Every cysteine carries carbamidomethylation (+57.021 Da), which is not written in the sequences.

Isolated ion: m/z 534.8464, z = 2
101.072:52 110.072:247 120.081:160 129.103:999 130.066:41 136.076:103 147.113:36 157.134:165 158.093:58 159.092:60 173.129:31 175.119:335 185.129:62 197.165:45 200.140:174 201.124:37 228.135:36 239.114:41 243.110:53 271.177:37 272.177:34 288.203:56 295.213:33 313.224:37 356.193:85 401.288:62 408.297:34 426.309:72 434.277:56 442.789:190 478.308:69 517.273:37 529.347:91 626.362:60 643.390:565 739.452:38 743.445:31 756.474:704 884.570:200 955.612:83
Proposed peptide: LAKLNQILR (highly likely) / LAKLNQLLR (less likely)
Modifications: none
Molecular formula: C48H89N15O12
Bonds covered: 8 of 8
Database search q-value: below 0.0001
Peak assignments for the first candidate:
101.072  immonium Q
157.134  a2
158.093  y1-NH3
175.119  y1
185.129  b2
200.140  int AK
228.135  int LN
243.110  int NQ
271.177  y2-NH3
288.203  y2
295.213  b3-H2O
313.224  b3
356.193  int LNQ
401.288  y3
408.297  b4-H2O
426.309  b4
434.277  y7-NH3++
442.789  y7++
478.308  y8++
529.347  y4
626.362  y5-NH3
643.390  y5
739.452  y6-NH3
756.474  y6
884.570  y7
955.612  y8

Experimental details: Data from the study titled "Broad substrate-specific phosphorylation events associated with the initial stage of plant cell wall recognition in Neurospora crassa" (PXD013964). Sample species: Neurospora crassa. Proteolysis was carried out with trypsin. Run on Q Exactive.